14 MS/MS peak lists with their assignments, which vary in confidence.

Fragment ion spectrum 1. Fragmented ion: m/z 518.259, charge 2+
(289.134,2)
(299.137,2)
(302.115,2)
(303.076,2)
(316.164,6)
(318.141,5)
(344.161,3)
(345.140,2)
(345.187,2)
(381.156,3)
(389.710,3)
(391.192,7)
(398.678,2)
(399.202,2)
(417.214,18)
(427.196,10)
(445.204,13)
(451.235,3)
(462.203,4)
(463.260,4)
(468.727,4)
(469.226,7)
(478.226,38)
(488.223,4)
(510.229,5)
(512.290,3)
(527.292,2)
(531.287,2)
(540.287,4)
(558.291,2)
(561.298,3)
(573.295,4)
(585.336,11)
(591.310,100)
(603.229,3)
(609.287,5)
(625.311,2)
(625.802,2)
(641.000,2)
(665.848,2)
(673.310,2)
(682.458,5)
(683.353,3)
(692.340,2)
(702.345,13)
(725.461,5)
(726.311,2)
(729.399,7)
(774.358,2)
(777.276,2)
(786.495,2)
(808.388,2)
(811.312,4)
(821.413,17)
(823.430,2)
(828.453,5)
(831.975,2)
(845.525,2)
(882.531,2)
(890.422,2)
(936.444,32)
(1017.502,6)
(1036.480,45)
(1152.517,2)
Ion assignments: 344.161 b_3-18; 391.192 y_3; 417.214 a_4; 427.196 b_4-18; 445.204 b_4; 468.727 y_8^2; 478.226 y_4; 540.287 b_5-18; 558.291 b_5; 573.295 y_5-18; 591.310 y_5; 821.413 y_7; 936.444 y_8
ID: VDFT[Dehydrated]LSSER
Reliability: leaning
Next best: VD[Dehydrated]FTLSSER (doubtful)
Positional isomers that this scan does not fully resolve.

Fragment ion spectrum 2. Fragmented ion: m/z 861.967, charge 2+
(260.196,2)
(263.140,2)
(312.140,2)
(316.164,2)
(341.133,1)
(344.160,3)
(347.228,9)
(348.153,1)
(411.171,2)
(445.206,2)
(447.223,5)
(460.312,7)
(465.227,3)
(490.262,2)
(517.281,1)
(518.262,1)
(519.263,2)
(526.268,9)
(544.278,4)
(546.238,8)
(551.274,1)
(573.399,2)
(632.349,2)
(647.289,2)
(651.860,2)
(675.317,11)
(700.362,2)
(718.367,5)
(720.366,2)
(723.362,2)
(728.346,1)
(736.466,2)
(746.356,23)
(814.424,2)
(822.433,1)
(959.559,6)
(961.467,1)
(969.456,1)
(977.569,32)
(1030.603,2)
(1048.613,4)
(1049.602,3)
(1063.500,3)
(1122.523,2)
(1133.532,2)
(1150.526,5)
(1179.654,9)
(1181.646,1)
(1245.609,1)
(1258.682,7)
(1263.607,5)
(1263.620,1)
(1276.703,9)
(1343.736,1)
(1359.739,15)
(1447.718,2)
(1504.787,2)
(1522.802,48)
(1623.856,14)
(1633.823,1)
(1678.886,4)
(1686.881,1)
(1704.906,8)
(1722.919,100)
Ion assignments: 260.196 y_2; 312.140 int. T[Dehydrated]PM; 344.160 int. YT[Dehydrated]P; 347.228 y_3; 348.153 int. TYT[Dehydrated]; 445.206 int. TYT[Dehydrated]P; 447.223 b_4; 460.312 y_4; 518.262 int. PGSYL; 526.268 b_5-18; 544.278 b_5; 573.399 y_5; 675.317 b_6; 728.346 b_7-18; 736.466 y_6; 746.356 b_7; 959.559 y_9-18; 969.456 b_10-18; 977.569 y_9; 1030.603 y_10-18; 1048.613 y_10; 1150.526 b_11; 1179.654 y_11; 1245.609 b_12-18; 1258.682 y_12-18; 1263.607 b_12; 1276.703 y_12; 1359.739 y_13; 1504.787 y_14-18; 1522.802 y_14; 1623.856 y_15; 1722.919 precursor
ID: VTYT[Dehydrated]PMAPGSYLISIK
Reliability: fairly confident
Elemental formula: C81H127N17O22S; Intensity explained: 81%; Organism: Homo sapiens

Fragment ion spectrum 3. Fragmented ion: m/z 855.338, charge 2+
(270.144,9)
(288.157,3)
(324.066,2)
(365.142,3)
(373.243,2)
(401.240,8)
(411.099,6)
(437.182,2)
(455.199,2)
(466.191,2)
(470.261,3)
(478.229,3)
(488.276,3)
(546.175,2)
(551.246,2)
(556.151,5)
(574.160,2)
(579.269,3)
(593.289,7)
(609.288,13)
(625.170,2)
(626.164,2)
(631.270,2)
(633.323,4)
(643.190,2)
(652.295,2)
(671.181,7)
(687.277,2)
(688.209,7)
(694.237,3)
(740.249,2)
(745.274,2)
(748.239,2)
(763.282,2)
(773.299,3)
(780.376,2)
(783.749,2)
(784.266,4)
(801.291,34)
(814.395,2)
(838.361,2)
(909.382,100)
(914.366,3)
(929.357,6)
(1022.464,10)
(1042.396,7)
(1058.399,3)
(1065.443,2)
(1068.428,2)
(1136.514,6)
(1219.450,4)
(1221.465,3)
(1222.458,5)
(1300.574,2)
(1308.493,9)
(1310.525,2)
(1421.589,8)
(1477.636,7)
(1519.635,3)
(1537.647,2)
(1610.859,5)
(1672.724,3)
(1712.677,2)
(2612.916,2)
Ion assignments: 324.066 b_2; 411.099 b_3; 455.199 y_8^2; 466.191 int. TSYN; 478.229 int. SYNI; 551.246 y_5; 556.151 b_4-18; 574.160 b_4; 652.295 y_6; 671.181 b_5-17; 688.209 b_5; 773.299 a_6; 784.266 b_6-17; 801.291 b_6; 909.382 y_8; 1022.464 y_9; 1136.514 y_10
ID: C[Cysteinyl]TSYNIPC[Carbamidomethyl]TSDMAK
Reliability: fairly confident
Elemental formula: C67H108N18O26S4; Intensity explained: 54%; Organism: Homo sapiens

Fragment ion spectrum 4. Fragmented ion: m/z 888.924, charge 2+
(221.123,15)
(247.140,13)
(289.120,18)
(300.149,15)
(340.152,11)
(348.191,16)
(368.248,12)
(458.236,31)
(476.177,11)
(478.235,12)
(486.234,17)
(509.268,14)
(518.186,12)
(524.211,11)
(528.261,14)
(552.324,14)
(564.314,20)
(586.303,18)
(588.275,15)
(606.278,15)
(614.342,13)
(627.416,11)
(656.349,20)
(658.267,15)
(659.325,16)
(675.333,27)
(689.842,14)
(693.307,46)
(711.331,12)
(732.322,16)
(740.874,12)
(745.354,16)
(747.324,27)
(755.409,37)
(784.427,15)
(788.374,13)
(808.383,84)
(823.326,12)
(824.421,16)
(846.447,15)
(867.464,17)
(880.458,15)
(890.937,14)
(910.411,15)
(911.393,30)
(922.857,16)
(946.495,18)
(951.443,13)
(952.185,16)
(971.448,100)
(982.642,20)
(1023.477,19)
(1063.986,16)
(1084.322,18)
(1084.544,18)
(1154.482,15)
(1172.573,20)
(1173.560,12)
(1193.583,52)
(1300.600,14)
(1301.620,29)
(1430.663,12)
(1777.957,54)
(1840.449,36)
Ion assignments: 348.191 b_3; 486.234 y_7^2; 564.314 y_4; 588.275 b_5-18; 606.278 b_5; 693.307 b_6; 788.374 b_7-18; 808.383 y_6; 951.443 b_8-18; 971.448 y_7; 1084.544 y_8; 1300.600 y_10
ID: TFVEESIYN[Deamidated]EFLER
Reliability: fairly confident
Elemental formula: C81H117N17O28; Intensity explained: 28%; Organism: Homo sapiens

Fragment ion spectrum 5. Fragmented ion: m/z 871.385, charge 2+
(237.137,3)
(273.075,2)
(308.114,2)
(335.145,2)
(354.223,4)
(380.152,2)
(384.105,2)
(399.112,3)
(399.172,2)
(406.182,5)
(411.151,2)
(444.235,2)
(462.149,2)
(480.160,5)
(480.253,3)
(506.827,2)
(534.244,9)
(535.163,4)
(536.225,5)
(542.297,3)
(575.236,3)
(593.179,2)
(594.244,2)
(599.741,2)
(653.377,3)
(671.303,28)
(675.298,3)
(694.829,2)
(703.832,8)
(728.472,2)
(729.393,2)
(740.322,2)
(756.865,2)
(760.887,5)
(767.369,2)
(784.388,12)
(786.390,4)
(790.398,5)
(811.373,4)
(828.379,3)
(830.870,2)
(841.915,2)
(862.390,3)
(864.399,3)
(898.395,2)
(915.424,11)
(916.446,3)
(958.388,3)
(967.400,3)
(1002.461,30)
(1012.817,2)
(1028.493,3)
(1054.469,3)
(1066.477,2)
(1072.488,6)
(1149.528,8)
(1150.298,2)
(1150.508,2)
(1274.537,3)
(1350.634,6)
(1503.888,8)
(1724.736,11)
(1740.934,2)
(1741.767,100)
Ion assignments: 308.114 a_2; 335.145 y_2; 406.182 y_3; 462.149 b_4-18; 480.160 b_4; 534.244 y_4; 575.236 b_5-18; 671.303 y_5; 694.829 y_12-18^2; 703.832 y_12^2; 740.322 b_6; 767.369 y_6-17; 784.388 y_6; 862.390 precursor-18^2; 898.395 y_7-17; 915.424 y_7; 958.388 b_8; 1002.461 y_8; 1149.528 y_9; 1741.767 precursor
ID: C[Cysteinyl]LGSLFSMLHQAC[Carbamidomethyl]R
Reliability: fairly confident
Elemental formula: C71H116N22O21S4; Intensity explained: 63%; Organism: Homo sapiens

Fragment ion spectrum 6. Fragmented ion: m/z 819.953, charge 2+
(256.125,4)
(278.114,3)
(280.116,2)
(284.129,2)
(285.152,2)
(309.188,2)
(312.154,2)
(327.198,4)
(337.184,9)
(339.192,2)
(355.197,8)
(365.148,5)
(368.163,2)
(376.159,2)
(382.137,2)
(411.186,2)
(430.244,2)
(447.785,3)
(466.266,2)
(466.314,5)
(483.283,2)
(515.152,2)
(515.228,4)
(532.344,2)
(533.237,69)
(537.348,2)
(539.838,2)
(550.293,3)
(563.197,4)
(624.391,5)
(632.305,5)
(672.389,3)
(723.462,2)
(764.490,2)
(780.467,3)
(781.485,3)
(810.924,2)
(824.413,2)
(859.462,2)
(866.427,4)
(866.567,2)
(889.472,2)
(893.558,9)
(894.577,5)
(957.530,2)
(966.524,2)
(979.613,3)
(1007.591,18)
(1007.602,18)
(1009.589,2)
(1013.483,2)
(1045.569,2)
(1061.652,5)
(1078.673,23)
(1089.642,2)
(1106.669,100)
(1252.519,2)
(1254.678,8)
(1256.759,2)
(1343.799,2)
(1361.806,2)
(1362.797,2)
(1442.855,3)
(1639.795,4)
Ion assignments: 278.114 y_2; 355.197 int. VPAS; 365.148 y_3; 466.314 b_4; 515.228 y_5-18; 533.237 y_5; 537.348 b_5; 624.391 b_6; 632.305 y_6; 672.389 b_14-18^2; 723.462 b_7; 780.467 b_8; 893.558 b_9; 1007.602 b_10; 1078.673 a_11; 1089.642 b_11-17; 1106.669 b_11; 1256.759 b_13-18; 1343.799 b_14-18; 1361.806 b_14; 1442.855 b_15-18
ID: RPLVASVGLNVPASVC[Carbamidomethyl]
Reliability: confident
Elemental formula: C71H123N21O21S; Intensity explained: 68%

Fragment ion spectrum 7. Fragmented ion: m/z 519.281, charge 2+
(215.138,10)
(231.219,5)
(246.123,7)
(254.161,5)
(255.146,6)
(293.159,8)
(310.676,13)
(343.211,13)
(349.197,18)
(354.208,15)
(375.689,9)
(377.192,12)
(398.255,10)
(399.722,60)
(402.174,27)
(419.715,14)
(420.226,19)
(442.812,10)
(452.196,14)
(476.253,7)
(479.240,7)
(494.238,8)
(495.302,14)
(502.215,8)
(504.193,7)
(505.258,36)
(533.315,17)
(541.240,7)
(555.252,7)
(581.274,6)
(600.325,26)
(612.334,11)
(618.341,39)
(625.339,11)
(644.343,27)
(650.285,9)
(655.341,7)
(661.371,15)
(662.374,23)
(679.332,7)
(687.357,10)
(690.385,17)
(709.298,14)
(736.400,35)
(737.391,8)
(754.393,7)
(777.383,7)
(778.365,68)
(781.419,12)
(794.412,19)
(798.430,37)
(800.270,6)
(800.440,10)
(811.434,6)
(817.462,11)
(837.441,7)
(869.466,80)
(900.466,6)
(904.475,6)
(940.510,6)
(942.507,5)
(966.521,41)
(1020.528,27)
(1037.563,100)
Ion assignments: 349.197 a_4; 377.192 b_4; 399.722 y_6^2; 420.226 y_3; 505.258 b_5; 533.315 y_4; 600.325 b_6-18; 618.341 b_6; 644.343 y_5-17; 661.371 y_5; 778.365 b_7; 798.430 y_6; 869.466 y_7; 940.510 y_8; 1037.563 precursor
ID: [Delta:H(2)C(2)]-AAAHQLC[Carbamidomethyl]LK
Reliability: leaning

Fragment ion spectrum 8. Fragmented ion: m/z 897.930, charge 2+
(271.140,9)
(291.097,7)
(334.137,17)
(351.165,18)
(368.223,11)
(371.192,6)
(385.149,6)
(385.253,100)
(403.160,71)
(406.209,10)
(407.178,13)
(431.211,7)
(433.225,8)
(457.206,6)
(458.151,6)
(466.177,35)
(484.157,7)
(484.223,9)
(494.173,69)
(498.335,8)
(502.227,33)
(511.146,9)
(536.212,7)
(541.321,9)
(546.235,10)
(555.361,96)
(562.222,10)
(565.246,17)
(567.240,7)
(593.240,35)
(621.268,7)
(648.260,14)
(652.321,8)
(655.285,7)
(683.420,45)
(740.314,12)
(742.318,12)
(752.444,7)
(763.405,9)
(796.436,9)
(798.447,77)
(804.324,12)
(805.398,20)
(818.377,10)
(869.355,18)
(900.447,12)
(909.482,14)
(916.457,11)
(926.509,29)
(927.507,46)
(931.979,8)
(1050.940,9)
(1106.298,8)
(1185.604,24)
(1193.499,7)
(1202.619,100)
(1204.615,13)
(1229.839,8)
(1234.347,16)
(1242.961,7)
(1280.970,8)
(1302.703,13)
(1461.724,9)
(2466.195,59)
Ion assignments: 334.137 b_3; 368.223 y_3-17; 385.253 y_3; 407.178 int. FC[Carbamidomethyl]V; 466.177 a_4; 494.173 b_4; 498.335 y_4; 555.361 y_5; 565.246 a_5; 593.240 b_5; 683.420 y_6; 740.314 b_6; 798.447 y_7; 869.355 b_7; 909.482 y_8-17; 926.509 y_8; 1185.604 y_10-17; 1202.619 y_10; 1461.724 y_12
ID: DAFC[Carbamidomethyl]VFEQN[Deamidated]QGLPLR
Reliability: confident
Elemental formula: C79H119N21O25S; Intensity explained: 55%; Organism: Homo sapiens

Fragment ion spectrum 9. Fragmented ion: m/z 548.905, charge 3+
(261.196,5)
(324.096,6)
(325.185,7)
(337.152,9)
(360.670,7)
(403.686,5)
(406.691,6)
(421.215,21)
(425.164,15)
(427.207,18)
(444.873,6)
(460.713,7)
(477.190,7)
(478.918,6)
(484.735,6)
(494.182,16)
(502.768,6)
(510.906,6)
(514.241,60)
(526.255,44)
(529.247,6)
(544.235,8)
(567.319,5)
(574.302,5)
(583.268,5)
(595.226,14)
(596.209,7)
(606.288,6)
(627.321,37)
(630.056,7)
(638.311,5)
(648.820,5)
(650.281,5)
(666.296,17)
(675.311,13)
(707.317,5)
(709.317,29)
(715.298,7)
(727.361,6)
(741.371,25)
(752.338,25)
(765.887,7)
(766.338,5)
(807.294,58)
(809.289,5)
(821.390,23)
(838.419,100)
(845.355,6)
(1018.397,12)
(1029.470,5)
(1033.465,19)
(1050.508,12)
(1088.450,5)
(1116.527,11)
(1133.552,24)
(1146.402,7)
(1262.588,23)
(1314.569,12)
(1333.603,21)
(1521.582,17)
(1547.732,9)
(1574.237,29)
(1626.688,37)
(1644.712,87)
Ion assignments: 403.686 b_8-98^2; 427.207 y_3; 460.713 b_9-98^2; 514.241 y_4; 583.268 y_10^2; 595.226 b_5; 627.321 y_5; 666.296 y_12-98^2; 709.317 b_7-98; 715.298 y_12^2; 741.371 y_6; 807.294 b_7; 821.390 y_7-17; 838.419 y_7; 1018.397 b_9; 1033.465 y_9-17; 1050.508 y_9; 1262.588 y_11; 1644.712 precursor
ID: SKS[Phospho]PDPDPNLSHDR
Reliability: leaning
Next best: S[Phospho]KSPDPDPNLSHDR (doubtful)
Positional isomers that this scan does not fully resolve.
Organism: Homo sapiens

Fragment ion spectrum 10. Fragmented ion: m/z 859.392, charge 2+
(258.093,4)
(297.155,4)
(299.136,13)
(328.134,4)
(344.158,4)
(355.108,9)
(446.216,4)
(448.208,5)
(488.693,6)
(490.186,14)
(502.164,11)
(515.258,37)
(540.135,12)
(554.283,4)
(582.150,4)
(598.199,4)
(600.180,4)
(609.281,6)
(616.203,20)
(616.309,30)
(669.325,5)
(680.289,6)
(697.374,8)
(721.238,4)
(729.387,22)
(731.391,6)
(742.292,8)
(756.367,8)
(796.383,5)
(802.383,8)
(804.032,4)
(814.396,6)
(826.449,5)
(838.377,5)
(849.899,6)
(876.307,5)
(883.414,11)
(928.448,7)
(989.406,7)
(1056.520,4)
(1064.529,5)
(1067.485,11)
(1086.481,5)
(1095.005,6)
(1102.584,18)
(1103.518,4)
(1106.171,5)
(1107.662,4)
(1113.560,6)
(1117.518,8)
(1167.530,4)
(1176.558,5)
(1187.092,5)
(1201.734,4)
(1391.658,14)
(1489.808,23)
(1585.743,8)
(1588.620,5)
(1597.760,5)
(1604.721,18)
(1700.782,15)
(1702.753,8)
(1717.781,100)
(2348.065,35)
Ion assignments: 355.108 b_3-18; 515.258 y_4; 598.199 b_5-18; 616.203 b_5; 616.309 y_5; 729.387 y_6; 876.307 b_7; 989.406 b_8; 1102.584 y_9; 1585.743 y_13-17; 1717.781 precursor
ID: N[Deamidated]PC[Carbamidomethyl]QDPYILTPENR
Reliability: tentative
Next best: NPC[Carbamidomethyl]Q[Deamidated]DPYILTPENR (doubtful)
Positional isomers that this scan does not fully resolve.

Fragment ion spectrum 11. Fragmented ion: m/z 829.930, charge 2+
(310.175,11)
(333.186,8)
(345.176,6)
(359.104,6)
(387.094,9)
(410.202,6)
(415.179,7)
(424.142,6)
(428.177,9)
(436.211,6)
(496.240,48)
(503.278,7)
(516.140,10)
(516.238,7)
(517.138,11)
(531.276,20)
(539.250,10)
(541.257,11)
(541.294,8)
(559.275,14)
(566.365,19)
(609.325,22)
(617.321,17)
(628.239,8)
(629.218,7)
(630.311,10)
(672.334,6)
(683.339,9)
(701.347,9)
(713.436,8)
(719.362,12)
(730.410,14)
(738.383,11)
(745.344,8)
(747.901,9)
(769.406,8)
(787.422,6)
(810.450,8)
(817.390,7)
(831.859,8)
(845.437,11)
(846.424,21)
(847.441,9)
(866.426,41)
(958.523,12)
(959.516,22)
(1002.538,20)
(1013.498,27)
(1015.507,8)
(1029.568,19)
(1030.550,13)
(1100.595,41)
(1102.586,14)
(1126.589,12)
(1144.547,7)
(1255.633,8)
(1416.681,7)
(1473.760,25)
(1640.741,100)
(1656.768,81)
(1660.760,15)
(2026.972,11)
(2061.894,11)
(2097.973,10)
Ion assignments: 428.177 b_5-18; 503.278 y_5; 531.276 a_6; 541.257 b_6-18; 559.275 b_6; 617.321 y_6; 630.311 b_7; 683.339 b_8-18; 701.347 b_8; 730.410 y_7; 845.437 y_8; 958.523 y_9; 1029.568 y_10; 1100.595 y_11
ID: SVSDGIAALDLNAVAN[Deamidated]K
Reliability: leaning
Next best: SVSDGIAALDLN[Deamidated]AVANK (doubtful)
Positional isomers that this scan does not fully resolve.
Organism: Homo sapiens

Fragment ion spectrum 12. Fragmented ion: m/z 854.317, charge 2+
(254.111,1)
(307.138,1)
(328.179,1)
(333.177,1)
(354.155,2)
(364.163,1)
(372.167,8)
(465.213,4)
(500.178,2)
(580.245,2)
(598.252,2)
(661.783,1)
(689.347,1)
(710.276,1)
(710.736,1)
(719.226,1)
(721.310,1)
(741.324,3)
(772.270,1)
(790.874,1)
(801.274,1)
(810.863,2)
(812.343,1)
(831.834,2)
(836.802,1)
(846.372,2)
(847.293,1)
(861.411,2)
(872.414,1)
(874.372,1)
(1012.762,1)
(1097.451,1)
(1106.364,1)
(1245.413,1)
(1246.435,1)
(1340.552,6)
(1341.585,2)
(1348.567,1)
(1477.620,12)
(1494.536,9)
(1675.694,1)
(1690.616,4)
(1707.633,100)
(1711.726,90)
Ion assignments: 307.138 y_2; 465.213 y_4; 580.245 y_5; 1106.364 y_9; 1707.633 precursor
ID: VDINC[Carbamidomethyl]EDMEDGTC[Carbamidomethyl]K with a sodium ion in place of a proton (+21.982 Da) (unlocalised)
Reliability: tentative

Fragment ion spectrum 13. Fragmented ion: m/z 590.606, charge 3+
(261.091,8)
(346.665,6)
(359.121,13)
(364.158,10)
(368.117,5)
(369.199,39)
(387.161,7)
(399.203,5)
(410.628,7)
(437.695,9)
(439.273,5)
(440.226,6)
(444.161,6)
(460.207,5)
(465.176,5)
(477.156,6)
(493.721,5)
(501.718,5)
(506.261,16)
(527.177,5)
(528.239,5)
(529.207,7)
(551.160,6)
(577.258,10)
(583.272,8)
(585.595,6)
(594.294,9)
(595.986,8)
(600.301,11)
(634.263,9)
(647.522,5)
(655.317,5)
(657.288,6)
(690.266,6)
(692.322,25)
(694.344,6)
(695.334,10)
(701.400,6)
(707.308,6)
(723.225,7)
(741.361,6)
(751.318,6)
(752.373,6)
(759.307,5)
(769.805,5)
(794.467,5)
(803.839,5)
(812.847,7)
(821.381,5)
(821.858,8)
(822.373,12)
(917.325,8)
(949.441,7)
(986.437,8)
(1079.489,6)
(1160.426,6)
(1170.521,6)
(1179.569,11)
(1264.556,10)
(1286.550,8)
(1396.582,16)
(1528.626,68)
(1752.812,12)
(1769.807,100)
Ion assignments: 346.665 y_6^2; 359.121 int. DQN[Deamidated]; 369.199 y_3; 465.176 int. N[Deamidated]WY; 506.261 y_4; 583.272 b_5-17; 600.301 b_5; 634.263 y_10-18^2; 692.322 y_6; 707.308 y_11^2; 812.847 y_13-17^2; 821.381 y_7; 949.441 b_7; 1170.521 y_9; 1264.556 b_10; 1396.582 y_11-17; 1528.626 y_12; 1769.807 precursor
ID: KIDQN[Deamidated]WYEGEHHGR
Reliability: leaning
Next best: KIDQ[Deamidated]NWYEGEHHGR (doubtful)
Positional isomers that this scan does not fully resolve.
Organism: Homo sapiens

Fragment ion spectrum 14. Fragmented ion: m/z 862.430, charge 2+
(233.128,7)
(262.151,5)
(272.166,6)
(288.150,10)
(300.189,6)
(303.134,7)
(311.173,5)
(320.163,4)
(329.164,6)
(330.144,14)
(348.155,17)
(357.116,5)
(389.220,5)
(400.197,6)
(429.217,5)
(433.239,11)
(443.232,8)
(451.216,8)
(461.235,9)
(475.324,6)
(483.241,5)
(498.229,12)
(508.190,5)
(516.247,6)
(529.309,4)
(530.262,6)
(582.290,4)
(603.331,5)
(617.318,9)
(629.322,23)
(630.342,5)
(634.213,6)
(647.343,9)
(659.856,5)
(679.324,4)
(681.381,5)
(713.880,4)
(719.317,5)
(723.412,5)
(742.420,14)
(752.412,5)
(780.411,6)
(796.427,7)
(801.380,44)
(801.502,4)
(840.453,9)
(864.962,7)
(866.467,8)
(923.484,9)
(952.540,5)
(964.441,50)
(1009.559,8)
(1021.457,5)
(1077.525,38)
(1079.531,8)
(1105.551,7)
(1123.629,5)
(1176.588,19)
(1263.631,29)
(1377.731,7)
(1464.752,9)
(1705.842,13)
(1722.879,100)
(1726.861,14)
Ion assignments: 233.128 a_2; 320.163 a_3; 330.144 b_3-18; 348.155 b_3; 443.232 b_4-18; 451.216 int. YSIS; 461.235 b_4; 530.262 b_5-18; 629.322 y_5; 647.343 b_6; 742.420 b_7-18; 801.380 y_7; 923.484 b_8; 964.441 y_8; 1077.525 y_9; 1176.588 y_10; 1263.631 y_11
ID: PYSISVLYGDEEVPR
Reliability: confident
Elemental formula: C78H118N18O26; Intensity explained: 44%; Organism: Homo sapiens

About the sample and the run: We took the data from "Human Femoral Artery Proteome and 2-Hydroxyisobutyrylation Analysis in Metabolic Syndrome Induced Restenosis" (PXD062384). Taxonomy: Homo sapiens. enzyme=trypsin. Mass spectrometer used: timsTOF Pro. Fragments with a clear isotope pattern were recalculated as singly charged ions.